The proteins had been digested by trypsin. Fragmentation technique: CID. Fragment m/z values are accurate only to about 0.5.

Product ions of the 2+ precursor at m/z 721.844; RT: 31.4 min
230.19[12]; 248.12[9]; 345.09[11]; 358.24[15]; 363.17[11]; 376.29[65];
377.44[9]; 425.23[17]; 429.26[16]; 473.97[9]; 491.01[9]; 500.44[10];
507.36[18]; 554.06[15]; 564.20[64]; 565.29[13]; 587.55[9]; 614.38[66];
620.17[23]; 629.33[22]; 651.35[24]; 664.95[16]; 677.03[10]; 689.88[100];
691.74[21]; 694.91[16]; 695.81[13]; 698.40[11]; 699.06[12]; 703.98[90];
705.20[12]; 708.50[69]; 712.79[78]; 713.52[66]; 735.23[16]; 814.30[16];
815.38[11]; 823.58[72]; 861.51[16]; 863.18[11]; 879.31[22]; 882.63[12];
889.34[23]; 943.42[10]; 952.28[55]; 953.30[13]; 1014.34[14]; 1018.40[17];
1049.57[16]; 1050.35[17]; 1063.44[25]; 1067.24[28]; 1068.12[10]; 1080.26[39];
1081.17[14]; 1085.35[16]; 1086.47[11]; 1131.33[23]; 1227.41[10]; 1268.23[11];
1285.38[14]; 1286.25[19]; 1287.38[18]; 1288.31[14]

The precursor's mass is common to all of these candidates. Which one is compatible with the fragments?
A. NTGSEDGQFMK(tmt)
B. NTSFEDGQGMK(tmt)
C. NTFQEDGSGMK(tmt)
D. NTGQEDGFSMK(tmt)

Choice C, NTFQEDGSGMK(tmt).

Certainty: near certain
Interpreted peaks: parent-H2O(2+) (712.79), y6 (823.58), y5 (708.50), y9(2+) (614.38), y1 (376.29), y3 (564.20), y7 (952.28), y8 (1080.26), b10 (1067.24), y8-NH3 (1063.44), y4 (651.35), b5 (620.17), b8 (879.31), y2 (507.36), b10-NH3 (1050.35), b6 (735.23), y10(2+) (664.95), y1-H2O (358.24), y8 M+1 (1081.17), y7 M+1 (953.30), y3 M+1 (565.29), b3-H2O (345.09), b3 (363.17), y9 (1227.41), b10 M+1 (1068.12), y1 M+1 (377.44), b4 (491.01)